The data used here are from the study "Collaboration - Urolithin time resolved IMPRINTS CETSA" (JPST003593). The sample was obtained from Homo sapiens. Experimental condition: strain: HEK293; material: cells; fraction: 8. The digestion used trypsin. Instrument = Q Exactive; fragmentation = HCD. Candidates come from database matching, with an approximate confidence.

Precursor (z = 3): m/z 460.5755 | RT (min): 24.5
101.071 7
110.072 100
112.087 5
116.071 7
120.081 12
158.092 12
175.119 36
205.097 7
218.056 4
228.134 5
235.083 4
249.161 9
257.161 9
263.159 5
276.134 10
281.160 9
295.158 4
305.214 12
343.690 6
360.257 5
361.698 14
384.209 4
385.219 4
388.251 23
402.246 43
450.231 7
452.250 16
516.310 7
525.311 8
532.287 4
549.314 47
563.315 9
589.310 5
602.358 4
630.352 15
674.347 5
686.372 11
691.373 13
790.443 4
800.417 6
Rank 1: (tmtpro)-M(ox)QNHFGAVR
Confidence: near certain
Alternative assignments: none close
Precursor error: -3.9 ppm | Bonds covered: 6 of 8 | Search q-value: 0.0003 | From protein: Nucleoporin p54 (NUP54, Q7Z3B4) | Location: 440-448 | Neutral mass: 1378.705 Da
Matched peaks:
101.071 7 immonium Q
110.072 100 immonium H
112.087 5 immonium R-NH3
116.071 7 ?
120.081 12 immonium F
158.092 12 y(1)-NH3
175.119 36 y(1)
205.097 7 internal FG
218.056 4 ?
228.134 5 internal GAV
235.083 4 ?
249.161 9 ?
257.161 9 y(2)-NH3
263.159 5 ?
276.134 10 internal FGA
281.160 9 ?
295.158 4 ?
305.214 12 cleaved tag
343.690 6 y(6)++
360.257 5 ?
361.698 14 ?
384.209 4 ?
385.219 4 y(4)-NH3
388.251 23 ?
402.246 43 y(4)
450.231 7 ?
452.250 16 b(1)
516.310 7 b(2)-CH4SO
525.311 8 ?
532.287 4 y(5)-NH3
549.314 47 y(5)
563.315 9 ?
589.310 5 ?
602.358 4 ?
630.352 15 b(3)-CH4SO
674.347 5 ?
686.372 11 y(6)
691.373 13 ?
790.443 4 ?
800.417 6 y(7)
Probably mixed in: (tmtpro)-M(ox)HVQLSTSR/3 at m/z 460.25, with y(4) 450.231, y(5) 563.315, b(2) 589.310, y(6) 691.373, y(7) 790.443